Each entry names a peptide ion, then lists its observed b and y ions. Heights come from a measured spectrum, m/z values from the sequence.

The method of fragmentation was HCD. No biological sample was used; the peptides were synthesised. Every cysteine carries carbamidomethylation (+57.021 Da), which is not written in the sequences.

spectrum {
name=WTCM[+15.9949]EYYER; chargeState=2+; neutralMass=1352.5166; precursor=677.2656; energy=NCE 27
| mz | rel. int. | label |
| ---: | ---: | ---: |
| 175.119 | 29 | y1 |
| 288.134 | 41 | b2 |
| 304.162 | 35 | y2 |
| 448.165 | 6 | b3 |
| 453.687 | 3 | y6++ |
| 467.225 | 71 | y3 |
| 533.702 | 87 | y7++ |
| 584.226 | 29 | y8++ |
| 595.200 | 4 | b4 |
| 630.288 | 59 | y4 |
| 724.243 | 4 | b5 |
| 759.331 | 49 | y5 |
| 887.306 | 3 | b6 |
| 906.366 | 47 | y6 |
| 1050.370 | 2 | b7 |
| 1066.397 | 100 | y7 |
| 1167.445 | 60 | y8 |
| 1179.412 | 1 | b8 |
}

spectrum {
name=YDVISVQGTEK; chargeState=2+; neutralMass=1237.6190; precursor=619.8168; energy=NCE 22
| mz | rel. int. | label |
| ---: | ---: | ---: |
| 147.113 | 1 | y1 |
| 276.155 | 1 | y2 |
| 279.098 | 41 | b2 |
| 377.203 | 1 | y3 |
| 378.166 | 58 | b3 |
| 431.237 | 1 | y8++ |
| 434.225 | 11 | y4 |
| 480.772 | 10 | y9++ |
| 491.250 | 17 | b4 |
| 538.285 | 1 | y10++ |
| 562.283 | 13 | y5 |
| 578.282 | 4 | b5 |
| 661.352 | 15 | y6 |
| 677.350 | 2 | b6 |
| 748.384 | 100 | y7 |
| 805.409 | 2 | b7 |
| 861.468 | 63 | y8 |
| 960.536 | 31 | y9 |
| 1075.563 | 8 | y10 |
| 1092.521 | 1 | b10 |
}

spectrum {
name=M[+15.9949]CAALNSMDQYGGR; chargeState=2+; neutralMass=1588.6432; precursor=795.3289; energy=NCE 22
| mz | rel. int. | label |
| ---: | ---: | ---: |
| 289.162 | 34 | y3 |
| 308.073 | 49 | b2 |
| 379.110 | 46 | b3 |
| 450.148 | 54 | b4 |
| 563.232 | 34 | b5 |
| 677.275 | 20 | b6 |
| 695.311 | 55 | y6 |
| 826.351 | 20 | y7 |
| 1027.426 | 100 | y9 |
| 1140.510 | 56 | y10 |
}

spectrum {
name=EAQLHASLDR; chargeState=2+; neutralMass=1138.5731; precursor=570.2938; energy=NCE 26
| mz | rel. int. | label |
| ---: | ---: | ---: |
| 175.119 | 6 | y1 |
| 201.087 | 1 | b2 |
| 290.146 | 1 | y2 |
| 290.148 | 1 | b5++ |
| 329.146 | 8 | b3 |
| 349.683 | 3 | y6++ |
| 403.230 | 1 | y3 |
| 406.225 | 3 | y7++ |
| 442.230 | 3 | b4 |
| 470.254 | 6 | y8++ |
| 490.262 | 7 | y4 |
| 505.773 | 7 | y9++ |
| 561.299 | 100 | y5 |
| 579.289 | 6 | b5 |
| 650.326 | 3 | b6 |
| 698.358 | 20 | y6 |
| 737.358 | 1 | b7 |
| 811.442 | 9 | y7 |
| 850.442 | 1 | b8 |
| 939.501 | 2 | y8 |
| 965.469 | 3 | b9 |
}

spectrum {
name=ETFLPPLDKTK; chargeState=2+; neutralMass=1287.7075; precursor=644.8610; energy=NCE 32
| mz | rel. int. | label |
| ---: | ---: | ---: |
| 147.113 | 1 | y1 |
| 231.098 | 8 | b2 |
| 248.160 | 1 | y2 |
| 351.213 | 2 | y6++ |
| 376.255 | 3 | y3 |
| 378.166 | 17 | b3 |
| 399.740 | 18 | y7++ |
| 456.282 | 1 | y8++ |
| 491.282 | 2 | y4 |
| 529.816 | 1 | y9++ |
| 580.340 | 1 | y10++ |
| 588.303 | 1 | b5 |
| 604.366 | 1 | y5 |
| 701.419 | 12 | y6 |
| 798.472 | 100 | y7 |
| 911.556 | 6 | y8 |
| 1058.625 | 4 | y9 |
| 1142.609 | 1 | b10 |
}

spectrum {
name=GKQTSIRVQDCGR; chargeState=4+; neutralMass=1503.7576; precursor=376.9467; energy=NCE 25
| mz | rel. int. | label |
| ---: | ---: | ---: |
| 175.119 | 15 | y1 |
| 186.124 | 22 | b2 |
| 196.589 | 6 | y3++ |
| 232.140 | 73 | y2 |
| 251.635 | 3 | b5++ |
| 254.103 | 4 | y4++ |
| 314.182 | 7 | b3 |
| 386.227 | 7 | b7++ |
| 392.171 | 55 | y3 |
| 415.230 | 7 | b4 |
| 435.761 | 9 | b8++ |
| 445.717 | 52 | y7++ |
| 483.253 | 3 | y12+++ |
| 499.791 | 8 | b9++ |
| 502.259 | 100 | y8++ |
| 502.262 | 100 | b5 |
| 507.198 | 21 | y4 |
| 545.775 | 45 | y9++ |
| 557.304 | 15 | b10++ |
}

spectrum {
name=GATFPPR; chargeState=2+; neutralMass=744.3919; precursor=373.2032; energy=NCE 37
| mz | rel. int. | label |
| ---: | ---: | ---: |
| 129.066 | 12 | b2 |
| 175.119 | 87 | y1 |
| 230.114 | 9 | b3 |
| 272.172 | 30 | y2 |
| 369.224 | 100 | y3 |
| 516.293 | 23 | y4 |
| 617.341 | 11 | y5 |
}

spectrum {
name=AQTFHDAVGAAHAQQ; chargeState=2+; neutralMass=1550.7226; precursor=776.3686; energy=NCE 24
| mz | rel. int. | label |
| ---: | ---: | ---: |
| 147.076 | 4 | y1 |
| 200.103 | 24 | b2 |
| 275.135 | 16 | y2 |
| 301.151 | 13 | b3 |
| 346.172 | 11 | y3 |
| 448.219 | 3 | b4 |
| 483.231 | 23 | y4 |
| 484.233 | 3 | y10++ |
| 552.763 | 15 | y11++ |
| 554.268 | 12 | y5 |
| 585.278 | 17 | b5 |
| 603.786 | 48 | b12++ |
| 625.305 | 9 | y6 |
| 626.297 | 10 | y12++ |
| 639.305 | 50 | b13++ |
| 676.821 | 28 | y13++ |
| 682.327 | 36 | y7 |
| 700.305 | 16 | b6 |
| 703.334 | 100 | b14++ |
| 740.850 | 7 | y14++ |
| 771.342 | 15 | b7 |
| 781.395 | 12 | y8 |
| 852.432 | 15 | y9 |
| 870.410 | 34 | b8 |
| 927.432 | 5 | b9 |
| 967.459 | 19 | y10 |
| 998.469 | 16 | b10 |
| 1069.506 | 24 | b11 |
| 1104.518 | 22 | y11 |
| 1206.565 | 14 | b12 |
| 1251.587 | 6 | y12 |
| 1277.602 | 15 | b13 |
| 1352.634 | 7 | y13 |
}

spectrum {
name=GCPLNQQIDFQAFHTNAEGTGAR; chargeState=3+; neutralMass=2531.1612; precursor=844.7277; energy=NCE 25
| mz | rel. int. | label |
| ---: | ---: | ---: |
| 175.119 | 3 | y1 |
| 218.059 | 67 | b2 |
| 315.112 | 12 | b3 |
| 428.196 | 22 | b4 |
| 461.247 | 11 | y5 |
| 507.242 | 10 | y10++ |
| 542.239 | 10 | b5 |
| 580.776 | 8 | y11++ |
| 590.289 | 5 | y6 |
| 616.294 | 10 | y12++ |
| 661.326 | 4 | y7 |
| 670.298 | 11 | b6 |
| 680.324 | 5 | y13++ |
| 753.858 | 22 | y14++ |
| 775.369 | 9 | y8 |
| 798.356 | 6 | b7 |
| 811.371 | 41 | y15++ |
| 867.913 | 43 | y16++ |
| 876.417 | 19 | y9 |
| 911.440 | 47 | b8 |
| 931.943 | 52 | y17++ |
| 995.972 | 38 | y18++ |
| 1013.476 | 13 | y10 |
| 1052.993 | 72 | y19++ |
| 1109.535 | 15 | y20++ |
| 1158.062 | 100 | y21++ |
| 1160.544 | 6 | y11 |
| 1231.581 | 5 | y12 |
| 1506.708 | 3 | y14 |
}

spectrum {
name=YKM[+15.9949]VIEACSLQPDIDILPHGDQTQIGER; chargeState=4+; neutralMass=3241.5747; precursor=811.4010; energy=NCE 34
| mz | rel. int. | label |
| ---: | ---: | ---: |
| 175.119 | 14 | y1 |
| 181.095 | 2 | y3++ |
| 292.166 | 7 | b2 |
| 361.183 | 7 | y3 |
| 390.702 | 2 | b6++ |
| 426.220 | 5 | b7++ |
| 439.201 | 5 | b3 |
| 474.267 | 7 | y4 |
| 538.269 | 9 | b4 |
| 549.752 | 2 | b9++ |
| 570.773 | 22 | y10++ |
| 602.326 | 4 | y5 |
| 619.300 | 40 | y11++ |
| 635.322 | 7 | y17+++ |
| 651.353 | 13 | b5 |
| 675.842 | 9 | y12++ |
| 703.373 | 8 | y6 |
| 732.384 | 8 | y13++ |
| 780.396 | 11 | b6 |
| 789.897 | 10 | y14++ |
| 831.432 | 16 | y7 |
| 846.439 | 9 | y15++ |
| 851.433 | 11 | b7 |
| 903.953 | 6 | y16++ |
| 946.459 | 8 | y8 |
| 952.479 | 34 | y17++ |
| 1003.480 | 26 | y9 |
| 1011.464 | 5 | b8 |
| 1098.496 | 9 | b9 |
| 1140.539 | 9 | y10 |
| 1211.580 | 4 | b10 |
| 1237.592 | 100 | y11 |
| 1339.638 | 3 | b11 |
| 1350.676 | 14 | y12 |
| 1463.760 | 3 | y13 |
}